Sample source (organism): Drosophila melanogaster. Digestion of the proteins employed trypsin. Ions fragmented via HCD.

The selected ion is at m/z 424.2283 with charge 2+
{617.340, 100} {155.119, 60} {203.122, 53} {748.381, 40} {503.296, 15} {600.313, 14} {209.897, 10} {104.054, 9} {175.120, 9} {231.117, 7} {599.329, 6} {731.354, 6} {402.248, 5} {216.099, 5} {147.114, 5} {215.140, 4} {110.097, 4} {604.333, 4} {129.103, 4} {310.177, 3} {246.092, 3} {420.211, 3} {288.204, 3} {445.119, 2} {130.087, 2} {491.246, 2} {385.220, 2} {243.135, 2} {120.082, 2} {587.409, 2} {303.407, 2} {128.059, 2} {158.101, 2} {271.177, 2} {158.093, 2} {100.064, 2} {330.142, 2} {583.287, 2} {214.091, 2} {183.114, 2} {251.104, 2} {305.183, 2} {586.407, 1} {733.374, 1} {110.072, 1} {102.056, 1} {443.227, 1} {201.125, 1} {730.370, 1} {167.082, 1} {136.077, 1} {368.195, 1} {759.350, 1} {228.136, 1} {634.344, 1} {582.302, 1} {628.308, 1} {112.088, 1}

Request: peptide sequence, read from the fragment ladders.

Given a precursor m/z of 424.2283 and a charge of 2+, the neutral mass equals 846.442 Da.

y series from the C-terminal end, starting value H2O + H+ (19.018):
y1 175.120: +156.102 = R
y2 288.204: +113.084 = L/I
y3 402.248: +114.044 = N
y4 503.296: +101.048 = T
y5 617.340: +114.044 = N
y6 748.381: +131.041 = M
Intact peptide (MH+) less the final y ion: 99.07 = V

Record: peptide VMNTNLR, matched; mass 846.438 Da, calculated. Telling L from I takes more than these masses.

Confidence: 99%
Peak labels: 175.120 [y1] | 288.204 [y2] | 402.248 [y3] | 503.296 [y4] | 617.340 [y5] | 748.381 [y6] | 231.117 [b2] | 158.093 [y1-NH3] | 271.177 [y2-NH3] | 385.220 [y3-NH3] | 599.329 [y5-H2O] | 600.313 [y5-NH3] | 730.370 [y6-H2O] | 731.354 [y6-NH3] | 203.122 [a2] | 216.099 [int. NT] | 228.136 [int. NL] | 246.092 [int. MN] | 330.142 [int. NTN] | 443.227 [int. NTNL] | 104.054 [Imm-M] | 112.088 [Imm-R-NH3]